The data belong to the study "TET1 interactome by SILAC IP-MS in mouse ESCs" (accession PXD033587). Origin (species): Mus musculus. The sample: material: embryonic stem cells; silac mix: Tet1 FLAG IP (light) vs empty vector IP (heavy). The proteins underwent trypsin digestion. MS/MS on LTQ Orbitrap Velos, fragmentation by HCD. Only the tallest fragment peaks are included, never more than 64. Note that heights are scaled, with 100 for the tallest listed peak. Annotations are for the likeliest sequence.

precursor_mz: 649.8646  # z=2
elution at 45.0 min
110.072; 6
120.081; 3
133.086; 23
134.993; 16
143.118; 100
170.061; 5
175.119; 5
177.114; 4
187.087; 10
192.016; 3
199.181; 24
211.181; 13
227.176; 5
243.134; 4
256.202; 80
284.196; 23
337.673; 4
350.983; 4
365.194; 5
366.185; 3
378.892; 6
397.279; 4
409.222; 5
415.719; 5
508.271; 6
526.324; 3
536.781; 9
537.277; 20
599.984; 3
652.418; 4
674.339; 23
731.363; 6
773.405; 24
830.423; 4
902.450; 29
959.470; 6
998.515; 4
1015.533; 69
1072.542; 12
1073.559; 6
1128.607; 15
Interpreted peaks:
* 175.119 = y1
* 409.222 = y3
* 537.277 = y4
* 674.339 = y5
* 337.673 = y5^2
* 773.405 = y6
* 902.450 = y7
* 1015.533 = y8
* 508.271 = y8^2
* 1128.607 = y9
* 284.196 = b2
* 397.279 = b3
* 526.324 = b4
* 998.515 = y8-NH3
* 143.118 = a1
* 256.202 = a2
* 199.181 = int(IL-CO)
* 227.176 = int(IL)
* 243.134 = int(LE)
* 365.194 = int(VHQ)
* 110.072 = imm(H)
* 120.081 = imm(F)
Sequences that fit:
1. [+57.0215]-LILEVHQFSR, medium